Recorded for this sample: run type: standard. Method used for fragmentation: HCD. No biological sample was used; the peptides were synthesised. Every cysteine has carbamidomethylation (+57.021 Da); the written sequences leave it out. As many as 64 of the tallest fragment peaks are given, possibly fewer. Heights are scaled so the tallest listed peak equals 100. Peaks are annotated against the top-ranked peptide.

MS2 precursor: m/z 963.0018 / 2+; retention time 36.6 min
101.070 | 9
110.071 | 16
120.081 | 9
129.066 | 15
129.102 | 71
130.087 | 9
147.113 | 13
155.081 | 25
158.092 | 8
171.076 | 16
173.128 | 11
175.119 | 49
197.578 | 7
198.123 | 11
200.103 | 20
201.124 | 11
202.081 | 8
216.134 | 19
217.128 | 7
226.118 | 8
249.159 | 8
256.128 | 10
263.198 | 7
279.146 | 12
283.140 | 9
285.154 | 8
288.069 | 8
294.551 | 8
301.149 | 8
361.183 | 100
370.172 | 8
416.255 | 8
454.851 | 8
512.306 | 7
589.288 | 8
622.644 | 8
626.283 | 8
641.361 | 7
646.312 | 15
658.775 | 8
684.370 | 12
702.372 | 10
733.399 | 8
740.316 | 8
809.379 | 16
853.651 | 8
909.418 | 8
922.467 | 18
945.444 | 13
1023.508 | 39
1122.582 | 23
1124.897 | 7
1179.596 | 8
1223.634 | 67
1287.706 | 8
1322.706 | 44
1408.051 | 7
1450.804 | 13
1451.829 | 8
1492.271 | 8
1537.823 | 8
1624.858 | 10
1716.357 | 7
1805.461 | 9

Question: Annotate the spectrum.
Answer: y1 = 175.119; y3 = 361.183; y5 = 589.288; y6 = 646.312; y7 = 809.379; y8 = 922.467; y9 = 1023.508; y10 = 1122.582; y11 = 1223.634; y12 = 1322.706; y13 = 1450.804; y14 = 1537.823; y15 = 1624.858; b2 = 129.066; b3 = 200.103; b4 = 301.149; b8 = 702.372; y1-NH3 = 158.092; b4-H2O = 283.140; b5-H2O = 370.172; b8-H2O = 684.370; a2 = 101.070; internal-VT-CO = 173.128; internal-SK-H2O = 198.123; internal-VT = 201.124; internal-SK = 216.134

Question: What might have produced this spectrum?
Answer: {"GAATSSKVTVTLYGLDGER": "99%"}

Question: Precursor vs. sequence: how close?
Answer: Referenced to the computed m/z of 963.0024, the error is -0.6 ppm.

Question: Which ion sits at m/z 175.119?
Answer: The peak at m/z 175.119 belongs to y1, i.e. the last residue (R), charge 1+.